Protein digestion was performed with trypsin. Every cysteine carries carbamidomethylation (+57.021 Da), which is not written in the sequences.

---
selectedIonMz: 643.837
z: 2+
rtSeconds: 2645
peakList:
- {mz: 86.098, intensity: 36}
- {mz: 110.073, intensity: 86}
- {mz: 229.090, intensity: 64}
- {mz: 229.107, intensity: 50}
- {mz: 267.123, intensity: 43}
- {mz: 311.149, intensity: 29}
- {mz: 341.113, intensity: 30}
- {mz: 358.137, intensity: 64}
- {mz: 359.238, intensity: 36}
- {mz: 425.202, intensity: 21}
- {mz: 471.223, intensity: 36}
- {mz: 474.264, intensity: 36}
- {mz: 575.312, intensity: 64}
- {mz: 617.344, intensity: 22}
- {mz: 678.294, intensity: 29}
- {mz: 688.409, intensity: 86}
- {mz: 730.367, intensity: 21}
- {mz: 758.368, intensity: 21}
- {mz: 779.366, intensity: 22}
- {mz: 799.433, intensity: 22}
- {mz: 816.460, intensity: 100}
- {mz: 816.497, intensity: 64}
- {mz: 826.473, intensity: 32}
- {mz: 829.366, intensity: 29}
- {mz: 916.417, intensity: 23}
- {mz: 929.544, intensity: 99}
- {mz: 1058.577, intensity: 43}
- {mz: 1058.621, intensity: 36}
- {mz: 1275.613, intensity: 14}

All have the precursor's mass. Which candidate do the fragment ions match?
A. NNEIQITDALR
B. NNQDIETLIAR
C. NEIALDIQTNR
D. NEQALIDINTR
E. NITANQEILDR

A: NNEIQITDALR. Series b and y, matched ions: 10 for A, 3 for B, 0 for C, 0 for D and 0 for E.

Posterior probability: 99%
Ions assigned:
y3 359.24
y4 474.26
y5 575.31
y6 688.41
y7 816.46
y8 929.54
y9 1058.58
b2 229.09
b3 358.14
b4 471.22
y7-17 799.43
b3-17 341.11
imm L/I 86.10